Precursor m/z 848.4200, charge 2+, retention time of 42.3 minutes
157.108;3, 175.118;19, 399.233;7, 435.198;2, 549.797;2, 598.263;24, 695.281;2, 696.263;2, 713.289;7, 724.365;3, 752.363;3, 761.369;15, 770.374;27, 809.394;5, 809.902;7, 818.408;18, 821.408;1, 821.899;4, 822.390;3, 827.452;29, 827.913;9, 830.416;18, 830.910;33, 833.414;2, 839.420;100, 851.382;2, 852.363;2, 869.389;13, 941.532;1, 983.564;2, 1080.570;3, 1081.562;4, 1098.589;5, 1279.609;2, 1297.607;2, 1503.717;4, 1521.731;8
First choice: RIESLIDRDYMER (very likely)
Mods: none | Elemental formula: C71H118N22O24S | Calculated monoisotopic mass: 1694.8410 Da | Precursor error: -9.2 ppm | Share of listed intensity explained: 73% | Bond coverage: 7 of 12 | Observed mass: 1694.825 Da | Stretches of unproven order: I2-E3, S4-D7, M11-E12
Peak labels: y1-H2O 157.108, y1 175.118, b3 399.233, y3 435.198, b9++ 549.797, y4 598.263, y5-H2O 695.281, y5-NH3 696.263, y5 713.289, b12-H2O++ 752.363, b12++ 761.369, y12++ 770.374, b7 827.452, prec-H2O++ 839.420, y6-H2O 851.382, y6-NH3 852.363, y6 869.389, b8 983.564, b9-H2O 1080.570, b9-NH3 1081.562, b9 1098.589, y10-H2O 1279.609, y10 1297.607, b12-H2O 1503.717, b12 1521.731

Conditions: Sampled organism(s): Homo sapiens. Enzymatic digestion was performed using trypsin. Fragmentation was carried out by HCD.